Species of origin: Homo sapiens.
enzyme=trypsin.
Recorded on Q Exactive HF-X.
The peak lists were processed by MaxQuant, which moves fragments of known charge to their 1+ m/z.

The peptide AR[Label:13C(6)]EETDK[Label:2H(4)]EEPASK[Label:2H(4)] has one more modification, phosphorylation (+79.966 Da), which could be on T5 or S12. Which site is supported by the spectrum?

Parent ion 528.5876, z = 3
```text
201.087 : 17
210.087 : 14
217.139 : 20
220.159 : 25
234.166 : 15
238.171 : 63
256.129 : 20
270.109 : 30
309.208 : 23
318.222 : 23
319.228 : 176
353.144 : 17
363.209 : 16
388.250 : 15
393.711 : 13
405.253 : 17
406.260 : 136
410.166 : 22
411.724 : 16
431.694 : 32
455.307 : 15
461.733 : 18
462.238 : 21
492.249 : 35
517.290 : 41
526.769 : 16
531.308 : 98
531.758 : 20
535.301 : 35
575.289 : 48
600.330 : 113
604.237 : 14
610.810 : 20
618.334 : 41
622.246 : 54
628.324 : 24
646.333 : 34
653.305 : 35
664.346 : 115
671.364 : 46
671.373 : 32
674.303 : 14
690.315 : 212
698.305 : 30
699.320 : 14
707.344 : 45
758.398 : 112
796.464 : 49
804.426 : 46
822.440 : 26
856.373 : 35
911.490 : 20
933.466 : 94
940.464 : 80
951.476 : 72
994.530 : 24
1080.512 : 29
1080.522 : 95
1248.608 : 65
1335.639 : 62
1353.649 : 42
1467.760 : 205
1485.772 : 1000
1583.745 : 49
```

The site that agrees with y2 at 238.171, y4 at 406.260 and y6 at 664.346 is T5 and not S12. The modification lies on T5, hence AR[Label:13C(6)]EET[Phospho]DK[Label:2H(4)]EEPASK[Label:2H(4)].

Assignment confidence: 99%
Marked peaks: 217.139 = b2-17, 220.159 = y2-18, 234.166 = b2, 238.171 = y2, 256.129 = int PAS, 309.208 = y3, 363.209 = b3, 388.250 = y4-18, 406.260 = y4, 411.724 = b7-98^2+, 492.249 = b4, 517.290 = y5-18, 535.301 = y5, 575.289 = b5-98, 646.333 = y6-18, 664.346 = y6, 690.315 = b6-98, 796.464 = y7, 822.440 = b7-98, 911.490 = y8, 951.476 = b8-98, 994.530 = y9-98, 1080.522 = b9-98, 1248.608 = b11-98, 1335.639 = b12-98, 1583.745 = p